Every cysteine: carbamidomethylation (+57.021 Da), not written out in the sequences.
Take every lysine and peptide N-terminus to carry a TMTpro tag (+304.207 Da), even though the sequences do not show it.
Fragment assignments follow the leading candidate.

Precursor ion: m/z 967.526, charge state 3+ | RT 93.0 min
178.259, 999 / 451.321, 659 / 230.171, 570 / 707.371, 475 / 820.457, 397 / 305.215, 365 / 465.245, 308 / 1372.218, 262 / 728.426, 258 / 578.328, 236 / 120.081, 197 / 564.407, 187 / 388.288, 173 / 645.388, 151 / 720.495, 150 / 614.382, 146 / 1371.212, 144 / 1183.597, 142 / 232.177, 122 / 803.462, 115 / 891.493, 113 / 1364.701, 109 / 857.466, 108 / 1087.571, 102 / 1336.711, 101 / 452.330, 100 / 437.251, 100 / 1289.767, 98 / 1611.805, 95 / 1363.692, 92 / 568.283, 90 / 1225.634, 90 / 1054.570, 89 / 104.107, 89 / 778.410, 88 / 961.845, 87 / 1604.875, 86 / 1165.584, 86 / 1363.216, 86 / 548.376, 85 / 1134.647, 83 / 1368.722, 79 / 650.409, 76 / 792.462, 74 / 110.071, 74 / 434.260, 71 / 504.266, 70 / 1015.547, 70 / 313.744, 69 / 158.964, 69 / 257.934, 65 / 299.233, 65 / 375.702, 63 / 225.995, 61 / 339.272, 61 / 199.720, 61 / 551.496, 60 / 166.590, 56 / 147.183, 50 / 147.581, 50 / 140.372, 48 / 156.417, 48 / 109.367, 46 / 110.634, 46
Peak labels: 451.321 y1, 614.382 y2, 728.426 y3, 857.466 y4, 1289.767 y5, 645.388 y5(2+), 1604.875 y8, 465.245 b1, 578.328 b2, 707.371 b3, 820.457 b4, 1183.597 b7, 1225.634 b15(2+), 1165.584 b7-H2O, 437.251 a1, 792.462 a4, 961.845 parent-NH3(3+), 120.081 imm(F), 305.215 tag ion
Shortlist:
- CLELFSELAEDKENYK	very high, 99%
Modified residues: only the fixed ones
Formula: C111[13C]21H209N23[15N]6O40S
Intensity explained: 43%
Cleavages seen: 11 of 15
Measured neutral mass: 2899.556 Da
Order taken from the database: F5-E7, A9-D11

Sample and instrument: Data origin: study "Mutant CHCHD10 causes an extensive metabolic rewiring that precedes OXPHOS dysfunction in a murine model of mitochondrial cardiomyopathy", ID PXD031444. organism=Mus musculus. Enzyme used for proteolysis: trypsin. Precursors were fragmented using HCD; instrument: Orbitrap Fusion Lumos.